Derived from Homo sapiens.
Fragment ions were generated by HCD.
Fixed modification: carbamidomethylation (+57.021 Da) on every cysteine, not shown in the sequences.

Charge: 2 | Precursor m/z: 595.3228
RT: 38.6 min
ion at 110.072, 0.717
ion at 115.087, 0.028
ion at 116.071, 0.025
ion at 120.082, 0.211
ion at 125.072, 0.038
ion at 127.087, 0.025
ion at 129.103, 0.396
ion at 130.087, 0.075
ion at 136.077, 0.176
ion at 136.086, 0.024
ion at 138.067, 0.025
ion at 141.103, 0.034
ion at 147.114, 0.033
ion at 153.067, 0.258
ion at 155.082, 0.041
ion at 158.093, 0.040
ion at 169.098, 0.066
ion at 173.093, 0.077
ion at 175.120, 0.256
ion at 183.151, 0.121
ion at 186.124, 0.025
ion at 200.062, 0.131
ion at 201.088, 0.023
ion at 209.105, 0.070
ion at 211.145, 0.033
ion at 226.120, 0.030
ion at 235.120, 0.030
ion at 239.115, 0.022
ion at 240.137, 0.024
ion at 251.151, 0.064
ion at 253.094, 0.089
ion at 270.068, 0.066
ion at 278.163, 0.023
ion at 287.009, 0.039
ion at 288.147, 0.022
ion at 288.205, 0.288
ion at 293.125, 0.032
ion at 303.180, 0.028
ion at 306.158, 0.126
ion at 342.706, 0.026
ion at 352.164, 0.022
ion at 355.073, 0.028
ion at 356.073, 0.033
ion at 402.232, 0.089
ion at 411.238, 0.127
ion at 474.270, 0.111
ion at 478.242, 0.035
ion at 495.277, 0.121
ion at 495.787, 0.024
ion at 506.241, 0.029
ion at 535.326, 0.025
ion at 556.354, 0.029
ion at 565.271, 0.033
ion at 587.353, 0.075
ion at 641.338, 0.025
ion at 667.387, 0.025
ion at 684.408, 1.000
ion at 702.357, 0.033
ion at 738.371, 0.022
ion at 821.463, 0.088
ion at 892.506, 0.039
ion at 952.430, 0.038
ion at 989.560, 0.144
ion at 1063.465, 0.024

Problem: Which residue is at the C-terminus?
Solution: R (arginine).

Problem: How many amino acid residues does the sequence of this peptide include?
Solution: 11 residues in total.

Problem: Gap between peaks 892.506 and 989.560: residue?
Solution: The step is 97.054; proline (P) has residue mass 97.053 and matches it.

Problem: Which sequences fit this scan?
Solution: AEPAHPLGELR [almost certain]

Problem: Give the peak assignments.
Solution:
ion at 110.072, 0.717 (Imm-H)
ion at 115.087, 0.028 (?)
ion at 116.071, 0.025 (?)
ion at 120.082, 0.211 (?)
ion at 125.072, 0.038 (?)
ion at 127.087, 0.025 (?)
ion at 129.103, 0.396 (?)
ion at 130.087, 0.075 (?)
ion at 136.077, 0.176 (?)
ion at 136.086, 0.024 (?)
ion at 138.067, 0.025 (?)
ion at 141.103, 0.034 (int PA-CO)
ion at 147.114, 0.033 (?)
ion at 153.067, 0.258 (?)
ion at 155.082, 0.041 (?)
ion at 158.093, 0.040 (y1-NH3)
ion at 169.098, 0.066 (int PA)
ion at 173.093, 0.077 (a2)
ion at 175.120, 0.256 (y1)
ion at 183.151, 0.121 (int PL-CO)
ion at 186.124, 0.025 (?)
ion at 200.062, 0.131 (?)
ion at 201.088, 0.023 (b2)
ion at 209.105, 0.070 (int AH)
ion at 211.145, 0.033 (int PL)
ion at 226.120, 0.030 (?)
ion at 235.120, 0.030 (int HP)
ion at 239.115, 0.022 (?)
ion at 240.137, 0.024 (?)
ion at 251.151, 0.064 (?)
ion at 253.094, 0.089 (?)
ion at 270.068, 0.066 (?)
ion at 278.163, 0.023 (?)
ion at 287.009, 0.039 (?)
ion at 288.147, 0.022 (?)
ion at 288.205, 0.288 (y2)
ion at 293.125, 0.032 (?)
ion at 303.180, 0.028 (?)
ion at 306.158, 0.126 (int PAH)
ion at 342.706, 0.026 (y6²⁺)
ion at 352.164, 0.022 (?)
ion at 355.073, 0.028 (?)
ion at 356.073, 0.033 (?)
ion at 402.232, 0.089 (y7-H2O²⁺)
ion at 411.238, 0.127 (y7²⁺)
ion at 474.270, 0.111 (y4)
ion at 478.242, 0.035 (a5)
ion at 495.277, 0.121 (?)
ion at 495.787, 0.024 (?)
ion at 506.241, 0.029 (b5)
ion at 535.326, 0.025 (?)
ion at 556.354, 0.029 (?)
ion at 565.271, 0.033 (?)
ion at 587.353, 0.075 (y5)
ion at 641.338, 0.025 (?)
ion at 667.387, 0.025 (y6-NH3)
ion at 684.408, 1.000 (y6)
ion at 702.357, 0.033 (?)
ion at 738.371, 0.022 (?)
ion at 821.463, 0.088 (y7)
ion at 892.506, 0.039 (y8)
ion at 952.430, 0.038 (?)
ion at 989.560, 0.144 (y9)
ion at 1063.465, 0.024 (?)

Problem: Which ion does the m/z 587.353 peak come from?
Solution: m/z 587.353: y5, the last 5 residues (LGELR), charge 1+.